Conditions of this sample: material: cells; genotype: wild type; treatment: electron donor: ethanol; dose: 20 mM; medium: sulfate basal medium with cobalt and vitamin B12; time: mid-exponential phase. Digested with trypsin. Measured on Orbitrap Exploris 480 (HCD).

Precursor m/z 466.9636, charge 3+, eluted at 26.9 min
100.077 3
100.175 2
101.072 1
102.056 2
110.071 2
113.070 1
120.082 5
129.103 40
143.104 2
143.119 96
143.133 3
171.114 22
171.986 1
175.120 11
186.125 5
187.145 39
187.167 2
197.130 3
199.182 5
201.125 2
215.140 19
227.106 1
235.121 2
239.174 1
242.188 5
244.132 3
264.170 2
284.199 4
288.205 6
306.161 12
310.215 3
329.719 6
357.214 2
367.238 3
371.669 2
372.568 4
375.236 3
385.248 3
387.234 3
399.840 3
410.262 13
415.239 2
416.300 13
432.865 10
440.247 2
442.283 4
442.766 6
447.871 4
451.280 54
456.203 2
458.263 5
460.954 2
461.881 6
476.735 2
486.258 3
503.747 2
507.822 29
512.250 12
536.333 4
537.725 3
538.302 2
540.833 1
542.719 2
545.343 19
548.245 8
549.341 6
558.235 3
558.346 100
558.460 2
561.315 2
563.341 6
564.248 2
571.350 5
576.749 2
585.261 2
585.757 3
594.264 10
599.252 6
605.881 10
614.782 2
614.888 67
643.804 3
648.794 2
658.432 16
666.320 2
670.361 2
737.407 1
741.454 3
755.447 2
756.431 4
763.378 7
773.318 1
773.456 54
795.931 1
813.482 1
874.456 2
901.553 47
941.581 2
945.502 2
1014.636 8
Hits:
* GLITIKDIEKIR (0.99)
Chemical formula: C63H115N17O18
Precursor error: +6.0 ppm
Explained intensity: 74%
Bonds covered: 10 of 11
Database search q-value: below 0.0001
Measured neutral mass: 1397.869 Da
Ion assignments: 558.35 is y9^2 | 143.12 is a2 | 614.89 is y10^2 | 451.28 is y7^2 | 773.46 is y6 | 901.55 is y7 | 187.15 is internal IT-CO | 507.82 is y8^2 | 171.11 is b2 | 215.14 is internal IT | 545.34 is y4 | 658.43 is y5 | 416.30 is y3 | 410.26 is y10^3 | 175.12 is y1 | 605.88 is y10-H2O^2 | 1014.64 is y8 | 442.77 is y7-NH3^2 | 549.34 is y9-H2O^2 | 329.72 is y5^2 | 288.21 is y2 | 242.19 is internal IK | 458.26 is internal TIKD | 284.20 is b3 | 372.57 is y9^3 | 756.43 is y6-NH3 | 387.23 is y6^2 | 385.25 is b4 | 244.13 is internal KD | 741.45 is b7 | 197.13 is internal IT-H2O | 367.24 is b4-H2O | 486.26 is internal KDIE | 102.06 is E immonium | 755.45 is y6-H2O | 357.21 is internal IKD | 264.17 is y4-H2O^2